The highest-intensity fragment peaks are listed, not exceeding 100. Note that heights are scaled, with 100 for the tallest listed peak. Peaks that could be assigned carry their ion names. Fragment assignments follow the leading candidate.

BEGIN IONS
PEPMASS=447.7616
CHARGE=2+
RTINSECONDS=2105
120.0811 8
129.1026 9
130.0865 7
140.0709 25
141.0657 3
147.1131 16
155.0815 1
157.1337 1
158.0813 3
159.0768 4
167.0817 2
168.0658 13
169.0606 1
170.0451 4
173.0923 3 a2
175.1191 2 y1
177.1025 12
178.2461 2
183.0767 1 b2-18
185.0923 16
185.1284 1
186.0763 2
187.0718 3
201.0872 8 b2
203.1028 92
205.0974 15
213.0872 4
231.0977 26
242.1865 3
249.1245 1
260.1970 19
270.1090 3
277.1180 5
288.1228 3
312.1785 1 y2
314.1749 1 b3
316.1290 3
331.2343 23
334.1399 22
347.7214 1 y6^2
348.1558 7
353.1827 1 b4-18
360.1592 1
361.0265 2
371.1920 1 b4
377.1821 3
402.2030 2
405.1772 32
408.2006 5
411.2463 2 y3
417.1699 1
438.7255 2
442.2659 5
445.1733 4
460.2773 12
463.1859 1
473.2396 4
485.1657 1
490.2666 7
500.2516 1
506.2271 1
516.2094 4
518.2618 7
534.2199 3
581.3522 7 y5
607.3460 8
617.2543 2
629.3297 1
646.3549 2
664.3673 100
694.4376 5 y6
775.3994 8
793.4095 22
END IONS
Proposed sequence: AELGLVHR (confidence 0.75)
Precursor neutral mass: 893.509 Da

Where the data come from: Organism(s): Moorella thermoacetica ATCC 39073. Sample conditions: strain: ATCC 39073. Digest: trypsin. Spectra from Orbitrap Fusion Lumos, fragmentation method HCD.